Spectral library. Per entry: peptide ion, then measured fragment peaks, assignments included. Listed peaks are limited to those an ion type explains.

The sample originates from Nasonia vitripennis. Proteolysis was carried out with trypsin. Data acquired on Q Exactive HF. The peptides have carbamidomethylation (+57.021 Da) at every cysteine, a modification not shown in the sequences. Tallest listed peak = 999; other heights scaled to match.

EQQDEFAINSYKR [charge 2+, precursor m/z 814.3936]
120.0809 <160> immonium F
175.1189 <999> y1
216.0975 <172> QD-CO internal
240.0972 <546> b2-H2O
244.0921 <235> QD internal
258.1085 <411> b2
368.1550 <276> b3-H2O
483.1814 <351> b4-H2O
553.3104 <256> y4
612.2250 <241> b5-H2O
667.3519 <741> y5
676.8387 <232> y11-H2O^2
677.3287 <277> y11-NH3^2
685.8423 <383> y11^2
780.4432 <533> y6
805.3917 <944> p-H2O^2
851.4722 <917> y7
998.5400 <783> y8
1127.5846 <391> y9
1242.6121 <522> y10
1370.6737 <552> y11
Assignment confidence: 90%